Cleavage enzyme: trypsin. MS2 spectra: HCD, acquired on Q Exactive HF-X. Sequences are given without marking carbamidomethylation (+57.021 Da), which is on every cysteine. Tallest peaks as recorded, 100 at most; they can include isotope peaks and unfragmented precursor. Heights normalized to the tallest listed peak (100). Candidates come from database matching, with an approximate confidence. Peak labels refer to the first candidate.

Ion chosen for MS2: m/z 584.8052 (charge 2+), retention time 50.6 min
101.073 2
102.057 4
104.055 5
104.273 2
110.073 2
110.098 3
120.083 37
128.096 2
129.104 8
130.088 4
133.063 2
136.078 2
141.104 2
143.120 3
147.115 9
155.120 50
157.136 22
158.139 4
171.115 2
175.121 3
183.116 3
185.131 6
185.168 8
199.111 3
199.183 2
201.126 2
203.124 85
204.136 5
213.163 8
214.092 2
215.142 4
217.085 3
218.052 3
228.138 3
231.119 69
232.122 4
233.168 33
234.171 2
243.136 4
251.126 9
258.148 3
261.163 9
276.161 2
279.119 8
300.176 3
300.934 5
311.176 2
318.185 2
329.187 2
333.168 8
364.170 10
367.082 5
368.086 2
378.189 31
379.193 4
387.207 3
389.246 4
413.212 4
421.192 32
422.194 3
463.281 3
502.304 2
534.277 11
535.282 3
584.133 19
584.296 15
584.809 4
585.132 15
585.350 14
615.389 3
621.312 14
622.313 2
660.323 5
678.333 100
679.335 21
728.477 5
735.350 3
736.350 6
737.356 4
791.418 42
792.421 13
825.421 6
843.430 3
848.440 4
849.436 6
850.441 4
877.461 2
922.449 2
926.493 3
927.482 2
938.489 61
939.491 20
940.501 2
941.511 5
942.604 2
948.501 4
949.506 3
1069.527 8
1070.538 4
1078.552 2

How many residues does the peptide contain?
A total of 11 residues.

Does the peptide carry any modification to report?
No reportable modification.

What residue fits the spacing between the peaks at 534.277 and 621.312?
gap=87.035; residue=serine (S); residue mass=87.032

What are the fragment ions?
imm(M): 104.055
imm(F): 120.083
y1-H2O: 129.104
y1-NH3: 130.088
internal IG-CO: 143.120
y1: 147.115
internal IG: 171.115
internal SI-H2O: 183.116
internal SI: 201.126
a2: 203.124
y2: 204.136
b2: 231.119
b2 isotope: 232.122
internal FI-CO: 233.168
internal FI-CO isotope: 234.171
internal MF-CO: 251.126
internal IGS: 258.148
internal FI: 261.163
internal MF: 279.119
internal FIG: 318.185
y3: 364.170
b3: 378.189
b3 isotope: 379.193
y8-H2O^2+: 387.207
y4: 421.192
y4 isotope: 422.194
y5: 534.277
y5 isotope: 535.282
y6: 621.312
y6 isotope: 622.313
y7-H2O: 660.323
y7: 678.333
y7 isotope: 679.335
y8: 791.418
y8 isotope: 792.421
y9: 938.489
y9 isotope: 939.491
y9 2nd isotope: 940.501
y10: 1069.527
y10 isotope: 1070.538

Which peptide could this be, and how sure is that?
VMFIGSIGCGK
Reliability: very strong
Alternatives: n/a
Probably co-isolated: INTILIGGQLK/2 at m/z 585.37, with b2 228.138, b3 329.187, y5 502.304, y6 615.389, y7 728.477